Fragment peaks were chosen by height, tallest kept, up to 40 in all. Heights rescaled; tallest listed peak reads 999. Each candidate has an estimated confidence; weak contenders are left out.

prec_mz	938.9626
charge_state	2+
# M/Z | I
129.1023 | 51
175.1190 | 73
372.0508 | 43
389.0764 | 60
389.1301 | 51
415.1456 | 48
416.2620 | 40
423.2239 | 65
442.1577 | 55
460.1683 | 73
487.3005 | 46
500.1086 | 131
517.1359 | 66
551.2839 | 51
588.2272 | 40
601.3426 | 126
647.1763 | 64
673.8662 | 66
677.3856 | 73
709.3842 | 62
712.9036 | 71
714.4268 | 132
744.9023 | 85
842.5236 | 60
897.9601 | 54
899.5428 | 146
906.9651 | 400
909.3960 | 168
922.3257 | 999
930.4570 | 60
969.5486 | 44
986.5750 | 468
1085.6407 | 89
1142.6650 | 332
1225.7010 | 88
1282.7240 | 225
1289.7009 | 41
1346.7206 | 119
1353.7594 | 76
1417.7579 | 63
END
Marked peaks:
m/z 175.1190: y1 +R
m/z 416.2620: y3 +QI
m/z 487.3005: y4 +A
m/z 601.3426: y5 +N
m/z 714.4268: y6 +I
m/z 842.5236: y7 +K
m/z 899.5428: y8 +G
m/z 986.5750: y9 +S
m/z 1085.6407: y10 +V
m/z 1142.6650: y11 +G
m/z 1289.7009: y12 +M[Oxidation]
m/z 1346.7206: y13 +G
m/z 673.8662: y13^2
m/z 1417.7579: y14 +A
m/z 709.3842: y14^2
m/z 744.9023: y15^2 +A
m/z 389.1301: b4
m/z 460.1683: b5 +A
m/z 588.2272: b7 +AG
m/z 969.5486: y9-NH3
m/z 1225.7010: y12-CH4SO
m/z 1282.7240: y13-CH4SO
m/z 1353.7594: y14-CH4SO
m/z 677.3856: y14-CH4SO^2
m/z 712.9036: y15-CH4SO^2
m/z 442.1577: b5-H2O
m/z 906.9651: prec-CH4SO^2
m/z 930.4570: prec-NH3^2
Candidates, best first:
1) ASDDAAGM[Oxidation]GVSGKINAQIR (0.99)
Modified residues: oxidation on M8 | Bonds covered: 14 of 18 | Observed mass: 1875.911 Da

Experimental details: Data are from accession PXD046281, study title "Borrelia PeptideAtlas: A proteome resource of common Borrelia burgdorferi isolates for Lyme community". Source species: Borreliella burgdorferi. Sample details: run type: fraction series; strain: B31-5A4; extract: total proteome, high pH reversed-phase fractionation; fraction: fraction 3.